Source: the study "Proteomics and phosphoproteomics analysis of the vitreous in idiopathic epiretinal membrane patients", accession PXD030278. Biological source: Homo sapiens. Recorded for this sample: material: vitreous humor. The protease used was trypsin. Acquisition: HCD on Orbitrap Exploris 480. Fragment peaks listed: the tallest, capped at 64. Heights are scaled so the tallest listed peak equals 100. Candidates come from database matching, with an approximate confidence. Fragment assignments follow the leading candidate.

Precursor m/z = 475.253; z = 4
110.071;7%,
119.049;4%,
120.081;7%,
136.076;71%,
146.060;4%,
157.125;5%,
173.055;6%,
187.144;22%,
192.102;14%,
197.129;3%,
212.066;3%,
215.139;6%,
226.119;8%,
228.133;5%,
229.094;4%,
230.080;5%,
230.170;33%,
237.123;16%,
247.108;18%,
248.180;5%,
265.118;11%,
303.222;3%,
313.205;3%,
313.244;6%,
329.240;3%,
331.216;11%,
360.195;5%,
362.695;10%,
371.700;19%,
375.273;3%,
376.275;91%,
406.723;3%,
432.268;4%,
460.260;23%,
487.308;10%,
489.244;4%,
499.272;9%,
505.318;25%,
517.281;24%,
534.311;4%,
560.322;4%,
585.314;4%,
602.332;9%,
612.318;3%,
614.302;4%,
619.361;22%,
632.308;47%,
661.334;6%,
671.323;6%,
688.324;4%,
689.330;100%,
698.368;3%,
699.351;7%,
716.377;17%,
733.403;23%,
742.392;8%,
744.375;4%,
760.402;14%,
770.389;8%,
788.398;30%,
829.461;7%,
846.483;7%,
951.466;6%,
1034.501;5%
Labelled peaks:
ion	m/z
y1	376.275
y2	505.318
y3	619.361
y4	733.403
y5	846.483
b1	331.216
b2	460.260
b3	517.281
b4	632.308
b5	689.330
b6	788.398
b7	951.466
y2-H2O	487.308
y3-NH3	602.332
y4-NH3	716.377
y5-NH3	829.461
b3-H2O	499.272
b4-H2O	614.302
b5-H2O	671.323
b6-H2O	770.389
b8-H2O	1034.501
a1	303.222
a2	432.268
a5	661.334
a6	760.402
internal-GD	173.055
internal-TL-CO	187.144
internal-TL-H2O	197.129
internal-TL	215.139
internal-LN	228.133
internal-NN	229.094
internal-YT-CO	237.123
internal-YT-H2O	247.108
internal-YT	265.118
imm Y	136.076
cleaved tag	230.170
ID: (+229.16)-TEGDGVYTLNNEK(+229.16) (confidence 0.99)
Elemental formula: C76[13C]8H134N18[15N]2O29
Theoretical neutral mass: 1896.9835 Da
Backbone bonds with an ion: 12 of 12
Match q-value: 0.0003
Protein: Haptoglobin (HP, P00738)
Measured neutral mass: 1896.983 Da